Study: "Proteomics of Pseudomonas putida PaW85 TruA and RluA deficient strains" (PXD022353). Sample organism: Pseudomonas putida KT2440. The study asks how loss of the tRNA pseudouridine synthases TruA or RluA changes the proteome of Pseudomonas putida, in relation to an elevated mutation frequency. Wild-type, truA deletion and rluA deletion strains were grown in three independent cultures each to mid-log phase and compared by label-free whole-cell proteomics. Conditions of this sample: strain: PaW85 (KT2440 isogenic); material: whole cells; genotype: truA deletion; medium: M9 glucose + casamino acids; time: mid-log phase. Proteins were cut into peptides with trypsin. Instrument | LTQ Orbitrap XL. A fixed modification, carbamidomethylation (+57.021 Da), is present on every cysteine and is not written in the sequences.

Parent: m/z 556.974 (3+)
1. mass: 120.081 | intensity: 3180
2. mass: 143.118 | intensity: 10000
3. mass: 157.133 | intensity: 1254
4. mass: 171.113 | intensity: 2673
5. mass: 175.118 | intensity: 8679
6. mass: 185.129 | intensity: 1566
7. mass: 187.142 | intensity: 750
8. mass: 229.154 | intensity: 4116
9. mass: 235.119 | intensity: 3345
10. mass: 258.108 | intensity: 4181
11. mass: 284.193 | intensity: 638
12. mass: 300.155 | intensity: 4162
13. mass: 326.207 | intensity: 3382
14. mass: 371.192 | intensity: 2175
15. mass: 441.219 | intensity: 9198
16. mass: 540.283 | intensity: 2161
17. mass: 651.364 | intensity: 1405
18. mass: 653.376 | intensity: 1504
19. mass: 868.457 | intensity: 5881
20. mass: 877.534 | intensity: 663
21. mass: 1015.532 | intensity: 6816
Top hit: GLLADALFSQIDLHR (0.99)
Modified residues: none
Molecular formula: C75H121N21O22
Share of listed intensity explained: 71%
Bonds covered: 7 of 14
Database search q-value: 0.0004
Source protein: tRNA N6-adenosine threonylcarbamoyltransferase (tsaD, Q88QU6)
Organism: Pseudomonas putida
Neutral mass: 1667.900 Da
Assigned peaks: 175.118 is y(1), 540.283 is y(4), 653.376 is y(5), 868.457 is y(7), 1015.532 is y(8), 171.113 is b(2), 284.193 is b(3), 143.118 is a(2), 157.133 is int LA-CO, 185.129 is int LA, 258.108 is int ADA, 300.155 is int LAD, 371.192 is int LADA, 120.081 is imm(F)